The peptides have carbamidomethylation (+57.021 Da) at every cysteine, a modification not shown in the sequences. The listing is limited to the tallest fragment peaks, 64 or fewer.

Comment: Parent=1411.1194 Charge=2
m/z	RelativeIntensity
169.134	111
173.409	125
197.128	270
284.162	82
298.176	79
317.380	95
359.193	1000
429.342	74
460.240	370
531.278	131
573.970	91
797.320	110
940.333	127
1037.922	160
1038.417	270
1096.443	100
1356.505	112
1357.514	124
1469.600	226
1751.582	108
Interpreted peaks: 169.134 [internal-PV-28], 197.128 [internal-PV], 284.162 [internal-PVS], 298.176 [internal-TPV], 359.193 [y4], 460.240 [y5], 531.278 [y6], 940.333 [b9], 1356.505 [b12], 1357.514 [b12 iso1], 1469.600 [b13]
Possible identities:
1. FDTSEMGGDWTEICAYGTAVVATPVSG (60%)
Neutral mass: 2820.224 Da

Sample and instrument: The analysed material came from Ferrimicrobium acidiphilum DSM 19497. Sample conditions: strain: DSM 19497; material: cells. Enzymatic digestion was performed using trypsin. The fragmentation method was HCD, and the measurements were made on Orbitrap Fusion.